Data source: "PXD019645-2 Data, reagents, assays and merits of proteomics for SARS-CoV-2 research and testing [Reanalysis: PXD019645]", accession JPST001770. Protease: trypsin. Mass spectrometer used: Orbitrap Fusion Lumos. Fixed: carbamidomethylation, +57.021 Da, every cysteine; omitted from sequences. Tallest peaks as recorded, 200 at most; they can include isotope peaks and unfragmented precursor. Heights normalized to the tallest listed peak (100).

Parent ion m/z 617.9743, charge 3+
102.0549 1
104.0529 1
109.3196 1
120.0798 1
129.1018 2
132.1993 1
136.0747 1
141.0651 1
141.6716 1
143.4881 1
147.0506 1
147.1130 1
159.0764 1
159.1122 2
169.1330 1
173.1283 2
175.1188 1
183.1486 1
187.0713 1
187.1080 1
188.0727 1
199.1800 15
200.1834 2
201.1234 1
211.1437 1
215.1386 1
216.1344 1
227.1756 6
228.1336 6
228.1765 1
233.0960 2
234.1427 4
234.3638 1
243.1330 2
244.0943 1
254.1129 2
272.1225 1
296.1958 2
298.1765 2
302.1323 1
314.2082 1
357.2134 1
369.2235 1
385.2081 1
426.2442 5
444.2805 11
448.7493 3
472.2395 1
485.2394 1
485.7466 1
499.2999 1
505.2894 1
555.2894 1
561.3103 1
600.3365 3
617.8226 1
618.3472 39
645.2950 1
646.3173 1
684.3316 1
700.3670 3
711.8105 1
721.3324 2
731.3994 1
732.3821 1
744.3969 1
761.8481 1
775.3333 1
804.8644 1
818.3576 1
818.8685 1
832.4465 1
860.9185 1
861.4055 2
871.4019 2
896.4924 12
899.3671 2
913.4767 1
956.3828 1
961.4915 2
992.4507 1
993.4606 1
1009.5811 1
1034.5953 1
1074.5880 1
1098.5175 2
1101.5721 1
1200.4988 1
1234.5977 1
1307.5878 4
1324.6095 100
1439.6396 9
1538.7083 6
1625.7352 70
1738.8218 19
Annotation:
102.0549	Imm-E
159.0764	int. EG-CO
159.1122	int. SV-CO
173.1283	int. LS-CO
175.1188	y1
187.0713	int. EG
187.1080	int. SV
199.1800	a2
200.1834	a2 iso1
201.1234	int. LS
227.1756	b2
228.1765	b2 iso1
296.1958	b3-H2O
302.1323	int. SVD
314.2082	b3
369.2235	y3
426.2442	y4
485.2394	y8++
555.2894	y5
684.3316	y6
711.8105	y12-NH3++
804.8644	y14-NH3++
860.9185	y15-H2O++
861.4055	y15-NH3++
1098.5175	y9
1307.5878	y11-NH3
1324.6095	y11
1439.6396	y12
1538.7083	y13
1625.7352	y14
1738.8218	y15
First choice: ILSVDPEEEREEGPPR 99%
Mods: none
Theoretical neutral mass: 1850.9010 Da
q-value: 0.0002
Neutral mass: 1850.901 Da
Order not shown by the fragments: P6-E7, E9-R10